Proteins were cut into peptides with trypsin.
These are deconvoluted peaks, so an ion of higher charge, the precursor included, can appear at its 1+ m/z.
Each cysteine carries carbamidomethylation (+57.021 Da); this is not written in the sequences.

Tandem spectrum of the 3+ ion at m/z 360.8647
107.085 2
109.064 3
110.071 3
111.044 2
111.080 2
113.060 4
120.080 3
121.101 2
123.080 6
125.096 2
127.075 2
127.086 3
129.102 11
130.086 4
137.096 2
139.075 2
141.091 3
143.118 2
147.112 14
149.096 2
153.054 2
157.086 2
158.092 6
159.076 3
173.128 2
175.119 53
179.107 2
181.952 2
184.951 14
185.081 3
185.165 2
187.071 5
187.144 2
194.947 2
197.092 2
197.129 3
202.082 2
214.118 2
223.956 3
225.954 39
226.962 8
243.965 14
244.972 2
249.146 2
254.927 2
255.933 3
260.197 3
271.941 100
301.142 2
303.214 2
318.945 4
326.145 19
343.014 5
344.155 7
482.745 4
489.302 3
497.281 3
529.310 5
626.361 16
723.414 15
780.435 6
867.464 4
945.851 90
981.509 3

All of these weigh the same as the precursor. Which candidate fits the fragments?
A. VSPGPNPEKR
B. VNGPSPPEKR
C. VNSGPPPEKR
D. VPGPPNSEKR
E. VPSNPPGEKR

C, i.e. VNSGPPPEKR. Counting the matched b and y ions gives 4 for A, 7 for B, 9 for C, 4 for D and 4 for E.

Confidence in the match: confident
Fragment assignments: y1-NH3 158.092, y1 175.119, b2-NH3 197.092, b2 214.118, y2 303.214, y9-NH3++ 482.745, y4 529.310, y5 626.361, y6 723.414, y7 780.435, y8 867.464, y9 981.509